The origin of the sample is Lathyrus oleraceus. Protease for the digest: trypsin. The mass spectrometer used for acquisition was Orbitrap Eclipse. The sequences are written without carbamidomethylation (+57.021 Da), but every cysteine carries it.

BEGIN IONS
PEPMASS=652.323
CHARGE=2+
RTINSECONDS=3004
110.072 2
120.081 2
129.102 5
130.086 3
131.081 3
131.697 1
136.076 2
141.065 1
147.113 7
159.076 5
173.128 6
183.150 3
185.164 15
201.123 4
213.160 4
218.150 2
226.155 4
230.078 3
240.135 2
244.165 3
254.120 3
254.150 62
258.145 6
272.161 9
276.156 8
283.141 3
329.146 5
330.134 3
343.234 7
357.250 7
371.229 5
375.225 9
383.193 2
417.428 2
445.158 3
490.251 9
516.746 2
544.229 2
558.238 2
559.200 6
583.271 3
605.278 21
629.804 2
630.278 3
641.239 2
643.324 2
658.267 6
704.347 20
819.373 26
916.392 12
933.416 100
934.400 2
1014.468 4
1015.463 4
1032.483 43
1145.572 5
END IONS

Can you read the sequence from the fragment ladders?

A precursor at m/z 652.323 with charge 2+ means a neutral mass of 1302.631 Da.

The y series is read from the C-terminus and starts from water plus a proton (19.018):
y1 147.113: +128.095 = K
y2 276.156: +129.043 = E
y3 375.225: +99.069 = V
y4 490.251: +115.026 = D
y5 605.278: +115.027 = D
y6 704.347: +99.069 = V
y7 819.373: +115.026 = D
y8 933.416: +114.043 = N
y9 1032.483: +99.067 = V
y10 1145.572: +113.089 = L/I
How far from the last y ion to MH+? 158.07 = a gap that fits A + S, or G + T (order open)

b series, read from the N-terminus, beginning at a proton (1.007):
b2 159.076: +158.069 = a gap that fits A + S, or G + T (order open)
b3 272.161: +113.085 = L/I
b4 371.229: +99.068 = V

From these steps alone: [158.069]LVNDVDDVEK. Mass does not tell L from I, so L stands for either.

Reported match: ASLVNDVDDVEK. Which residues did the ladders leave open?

158.069 Da is AS, whose residues add up to 158.069.
Total: 1302.630 Da calculated, 1302.631 Da from the precursor.

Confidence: very high
Annotation:
- 129.102: y1-H2O
- 130.086: y1-NH3
- 131.081: a2
- 141.065: b2-H2O
- 147.113: y1
- 159.076: b2
- 173.128: internal SL-CO
- 185.164: internal LV-CO
- 201.123: internal SL
- 213.160: internal LV
- 230.078: internal ND
- 244.165: a3
- 254.150: b3-H2O
- 258.145: y2-H2O
- 272.161: b3
- 276.156: y2
- 329.146: internal VND
- 343.234: a4
- 371.229: b4
- 375.225: y3
- 445.158: internal DVDD
- 490.251: y4
- 516.746: y9^2
- 583.271: b6-NH3
- 605.278: y5
- 643.324: p-H2O^2
- 704.347: y6
- 819.373: y7
- 916.392: y8-NH3
- 933.416: y8
- 1014.468: y9-H2O
- 1015.463: y9-NH3
- 1032.483: y9
- 1145.572: y10